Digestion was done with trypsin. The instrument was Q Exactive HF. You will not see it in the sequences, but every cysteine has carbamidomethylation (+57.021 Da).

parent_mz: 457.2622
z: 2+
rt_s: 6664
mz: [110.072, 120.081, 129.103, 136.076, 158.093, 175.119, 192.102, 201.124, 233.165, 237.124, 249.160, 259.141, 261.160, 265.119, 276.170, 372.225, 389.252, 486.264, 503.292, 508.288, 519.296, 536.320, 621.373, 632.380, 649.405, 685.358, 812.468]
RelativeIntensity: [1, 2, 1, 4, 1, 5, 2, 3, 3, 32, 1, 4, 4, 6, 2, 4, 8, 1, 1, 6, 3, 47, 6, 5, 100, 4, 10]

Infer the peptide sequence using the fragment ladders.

In neutral form, the 2+ precursor at m/z 457.2622 has a mass of 912.510 Da.

y ladder from the C-terminus, baseline water + proton = 19.018:
y1 175.119: +156.101 = R
y2 276.170: +101.051 = T
y3 389.252: +113.082 = L/I
y4 536.320: +147.068 = F
y5 649.405: +113.085 = L/I
y6 812.468: +163.063 = Y
Interval from the last y ion to the full peptide (MH+): 101.05 = T

The matching peptide is TYLFLTR; 912.507 Da is its calculated mass. The steps do not tell L from I, so the letters chosen there are not shown by the ladders.

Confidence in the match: 0.99
Annotated peaks: 175.119 y1, 276.170 y2, 389.252 y3, 536.320 y4, 649.405 y5, 812.468 y6, 265.119 b2, 158.093 y1-NH3, 259.141 y2-NH3, 372.225 y3-NH3, 519.296 y4-NH3, 632.380 y5-NH3, 237.124 a2, 233.165 internal-LF-CO, 261.160 internal-LF, 120.081 imm F, 136.076 imm Y